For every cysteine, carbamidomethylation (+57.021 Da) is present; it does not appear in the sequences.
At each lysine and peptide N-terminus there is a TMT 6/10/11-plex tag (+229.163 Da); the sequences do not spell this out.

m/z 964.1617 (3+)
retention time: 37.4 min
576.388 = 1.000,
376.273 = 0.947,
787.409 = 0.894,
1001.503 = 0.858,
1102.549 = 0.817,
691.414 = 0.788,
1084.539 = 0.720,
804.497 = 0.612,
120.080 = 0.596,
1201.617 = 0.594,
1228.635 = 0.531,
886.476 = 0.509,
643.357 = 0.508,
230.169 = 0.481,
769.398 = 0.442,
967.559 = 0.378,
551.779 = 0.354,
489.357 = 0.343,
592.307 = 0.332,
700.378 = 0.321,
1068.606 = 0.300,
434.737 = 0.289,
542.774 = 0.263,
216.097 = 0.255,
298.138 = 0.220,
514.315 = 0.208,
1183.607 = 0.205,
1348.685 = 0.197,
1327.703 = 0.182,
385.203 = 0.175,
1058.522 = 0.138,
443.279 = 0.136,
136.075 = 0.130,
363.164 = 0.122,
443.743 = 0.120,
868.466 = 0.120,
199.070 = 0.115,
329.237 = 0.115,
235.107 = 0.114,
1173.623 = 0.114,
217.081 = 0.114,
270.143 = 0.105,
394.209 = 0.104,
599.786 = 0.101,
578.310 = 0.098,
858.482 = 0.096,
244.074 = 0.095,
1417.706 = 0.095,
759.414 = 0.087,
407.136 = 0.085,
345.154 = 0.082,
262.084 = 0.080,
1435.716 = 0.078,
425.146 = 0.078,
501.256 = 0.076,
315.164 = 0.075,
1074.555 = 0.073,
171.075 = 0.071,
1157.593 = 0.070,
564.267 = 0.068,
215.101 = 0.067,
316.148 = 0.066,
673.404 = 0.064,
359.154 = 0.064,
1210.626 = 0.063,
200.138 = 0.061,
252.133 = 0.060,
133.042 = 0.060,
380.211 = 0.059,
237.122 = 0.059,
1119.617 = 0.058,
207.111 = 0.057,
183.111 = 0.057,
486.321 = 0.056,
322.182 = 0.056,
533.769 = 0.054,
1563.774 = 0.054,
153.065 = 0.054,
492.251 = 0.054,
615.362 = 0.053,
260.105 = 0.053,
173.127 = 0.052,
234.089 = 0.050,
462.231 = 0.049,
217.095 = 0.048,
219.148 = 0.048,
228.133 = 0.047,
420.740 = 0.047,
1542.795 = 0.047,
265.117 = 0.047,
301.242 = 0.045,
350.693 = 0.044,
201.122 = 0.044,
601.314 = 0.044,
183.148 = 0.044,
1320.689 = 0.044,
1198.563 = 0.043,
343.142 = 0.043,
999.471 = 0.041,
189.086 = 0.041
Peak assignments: immonium F 120.08, immonium C(cam) 133.04, immonium Y 136.08, internal TV-CO 173.13, internal TV-H2O 183.11, internal DT-CO 189.09, internal DT-H2O 199.07, internal QV-CO 200.14, internal TV 201.12, internal FS-CO 207.11, internal VD 215.10, internal SQ 216.10, internal DT 217.08, internal FS-H2O 217.10, internal QV 228.13, intact tag 230.17, internal CT-CO 234.09, internal FS 235.11, internal TY-CO 237.12, internal CT-H2O 244.07, internal VC 260.11, internal CT 262.08, internal TY 265.12, internal VDT-H2O 298.14, a1 301.24, internal SQV 315.16, internal VDT 316.15, b1 329.24, internal FSQ-H2O 345.15, internal GSVD 359.15, internal FSQ 363.16, y1 376.27, internal CTY-H2O 407.14, internal CTY 425.15, b2 443.28, internal VFSQ 462.23, a3 486.32, y2 489.36, b3 514.32, y3 576.39, a4 615.36, b4 643.36, y4-H2O 673.40, y4 691.41, b5 700.38, a6 759.41, b6-H2O 769.40, b6 787.41, y5 804.50, a7 858.48, b7-H2O 868.47, b7 886.48, y6 967.56, b8 1001.50, y7 1068.61, a9 1074.56, b9-H2O 1084.54, b9 1102.55, a10 1173.62, b10-H2O 1183.61, b10 1201.62, y8-H2O 1210.63, y8 1228.64, a11 1320.69, y9 1327.70, b11 1348.69, b12-H2O 1417.71, b12 1435.72, y11 1542.80, b13 1563.77
Best candidate: VNAEGSVDTVFSQVCTYLDSLK
Match probability: 99%
Modifications: only the fixed ones; Formula: C121[13C]8H206N28[15N]2O42S; Calculated mass: 2889.4836 Da; Cleavages seen: 21 of 21; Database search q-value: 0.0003; Observed mass: 2889.463 Da; Stretches of unproven order: none

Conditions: Protein digestion was performed with trypsin. Fragmented by HCD.